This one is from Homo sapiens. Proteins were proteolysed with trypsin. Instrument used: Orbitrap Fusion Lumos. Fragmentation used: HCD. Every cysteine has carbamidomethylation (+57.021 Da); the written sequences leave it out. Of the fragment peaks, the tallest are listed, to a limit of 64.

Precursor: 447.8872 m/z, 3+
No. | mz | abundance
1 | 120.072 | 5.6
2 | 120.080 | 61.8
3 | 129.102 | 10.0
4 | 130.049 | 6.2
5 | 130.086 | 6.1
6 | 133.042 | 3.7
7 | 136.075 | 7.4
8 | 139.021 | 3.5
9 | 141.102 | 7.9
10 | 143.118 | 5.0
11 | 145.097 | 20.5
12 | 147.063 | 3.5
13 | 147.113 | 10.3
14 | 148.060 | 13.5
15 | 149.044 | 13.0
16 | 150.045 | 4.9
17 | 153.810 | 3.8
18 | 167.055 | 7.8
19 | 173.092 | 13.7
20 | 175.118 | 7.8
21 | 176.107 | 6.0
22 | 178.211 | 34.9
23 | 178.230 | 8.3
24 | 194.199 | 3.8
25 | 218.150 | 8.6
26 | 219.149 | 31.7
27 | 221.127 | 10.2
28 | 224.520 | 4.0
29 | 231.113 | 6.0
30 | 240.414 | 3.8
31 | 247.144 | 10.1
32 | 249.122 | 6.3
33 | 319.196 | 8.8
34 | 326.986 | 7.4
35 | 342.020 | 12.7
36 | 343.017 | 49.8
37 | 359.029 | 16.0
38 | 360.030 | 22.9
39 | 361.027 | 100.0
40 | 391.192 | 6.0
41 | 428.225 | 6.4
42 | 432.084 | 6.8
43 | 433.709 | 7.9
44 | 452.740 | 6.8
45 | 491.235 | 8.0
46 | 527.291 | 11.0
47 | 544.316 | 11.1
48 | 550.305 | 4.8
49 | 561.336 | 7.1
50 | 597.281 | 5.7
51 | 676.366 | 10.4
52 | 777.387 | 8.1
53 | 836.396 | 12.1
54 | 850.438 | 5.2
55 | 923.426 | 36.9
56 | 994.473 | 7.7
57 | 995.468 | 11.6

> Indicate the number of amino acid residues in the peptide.
It has 11 residues.

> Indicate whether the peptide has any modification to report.
Yes, specifically a diglycine remnant of ubiquitin on K8.

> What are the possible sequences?
VFTASCDK(gg)TAK (secure)

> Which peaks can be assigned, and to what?
147.113 y1; 218.150 y2; 319.196 y3; 561.336 y4; 676.366 y5; 836.396 y6; 923.426 y7; 994.473 y8; 247.144 b2; 129.102 y1-H2O; 130.086 y1-NH3; 544.316 y4-NH3; 219.149 a2; 120.080 Imm-F; 133.042 Imm-C(cam)

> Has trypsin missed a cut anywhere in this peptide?
No.

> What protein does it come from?
mRNA export factor RAE1 (RAE1, P78406), residues 101 to 111.